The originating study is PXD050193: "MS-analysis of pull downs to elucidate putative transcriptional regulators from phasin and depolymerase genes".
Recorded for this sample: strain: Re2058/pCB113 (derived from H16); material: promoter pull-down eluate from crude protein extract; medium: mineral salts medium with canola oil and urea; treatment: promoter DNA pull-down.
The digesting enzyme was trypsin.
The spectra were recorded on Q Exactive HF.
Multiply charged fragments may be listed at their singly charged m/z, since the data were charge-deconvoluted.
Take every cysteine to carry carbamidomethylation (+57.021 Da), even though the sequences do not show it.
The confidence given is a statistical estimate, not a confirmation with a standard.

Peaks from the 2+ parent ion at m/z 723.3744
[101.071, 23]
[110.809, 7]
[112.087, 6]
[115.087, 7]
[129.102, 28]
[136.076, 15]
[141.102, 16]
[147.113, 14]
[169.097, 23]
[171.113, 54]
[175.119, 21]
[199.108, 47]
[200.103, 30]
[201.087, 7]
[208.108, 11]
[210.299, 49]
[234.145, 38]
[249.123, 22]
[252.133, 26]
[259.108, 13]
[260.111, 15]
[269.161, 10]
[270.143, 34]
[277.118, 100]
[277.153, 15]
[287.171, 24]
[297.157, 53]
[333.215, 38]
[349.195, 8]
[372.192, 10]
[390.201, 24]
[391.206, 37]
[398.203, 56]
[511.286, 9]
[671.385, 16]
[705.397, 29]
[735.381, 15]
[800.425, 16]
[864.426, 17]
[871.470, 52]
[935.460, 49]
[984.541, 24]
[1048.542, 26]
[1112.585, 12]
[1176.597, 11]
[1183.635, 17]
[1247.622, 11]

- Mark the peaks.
  y1 +R: 175.119
y6: 735.381
y7 +E: 864.426
y8 +A: 935.460
y9 +I: 1048.542
y10 +Q: 1176.597
b2 +TP: 199.108
b3 +A: 270.143
b4 +Q: 398.203
b5 +I: 511.286
y6-CH4SO: 671.385
y7-CH4SO: 800.425
y9-CH4SO: 984.541
y11-CH4SO: 1183.635
b3-H2O: 252.133
a2: 171.113
PAQ internal: 297.157
immonium Q: 101.071
immonium R-NH3: 112.087

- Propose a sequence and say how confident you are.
  TPAQIAETQAM(+15.99)IR (0.99)

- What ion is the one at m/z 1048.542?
  That peak, m/z 1048.542, is y9: the last 9 residues (IAETQAMIR), charge 1+.

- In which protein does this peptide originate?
  DsbA family oxidoreductase (frnE, Q0JYS0), residues 69 to 81.

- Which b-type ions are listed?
  b2, b3, b4 and b5.

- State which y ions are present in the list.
  y1, y6, y7, y8, y9 and y10.